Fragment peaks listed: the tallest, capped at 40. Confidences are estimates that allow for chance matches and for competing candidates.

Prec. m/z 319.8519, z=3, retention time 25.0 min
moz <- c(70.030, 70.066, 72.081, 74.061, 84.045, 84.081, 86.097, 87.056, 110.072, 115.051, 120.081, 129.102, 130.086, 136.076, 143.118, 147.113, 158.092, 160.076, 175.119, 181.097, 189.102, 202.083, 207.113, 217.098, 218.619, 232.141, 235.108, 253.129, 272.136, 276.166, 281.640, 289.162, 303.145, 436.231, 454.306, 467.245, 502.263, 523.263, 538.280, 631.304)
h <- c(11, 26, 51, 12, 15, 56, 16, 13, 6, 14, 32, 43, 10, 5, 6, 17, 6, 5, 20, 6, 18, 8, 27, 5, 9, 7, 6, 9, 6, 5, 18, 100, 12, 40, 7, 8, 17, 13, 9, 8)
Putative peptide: VVKEPETR
Match probability: 99%
Other contenders: none in contention
Molecular formula: C41H72N12O14
Calculated monoisotopic mass: 956.5291 Da
Precursor mass error: +5.0 ppm
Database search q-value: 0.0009
From protein: Lysine-rich nucleolar protein 1 (KNOP1, Q1ED39)
Taxon: Homo sapiens
Measured neutral mass: 956.534 Da
Explained peaks: y1 = 175.12; y2 = 276.17; y4 = 502.26; y5 = 631.30; y1-NH3 = 158.09; imm(P) = 70.07; imm(V) = 72.08; imm(T) = 74.06; imm(E-H2O) = 84.05; imm(K-NH3) = 84.08

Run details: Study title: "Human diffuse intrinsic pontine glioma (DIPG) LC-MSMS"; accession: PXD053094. The sample under study is from Homo sapiens. Digestion: trypsin. The peptide ions were fragmented by HCD; the mass spectrometer was Q Exactive HF.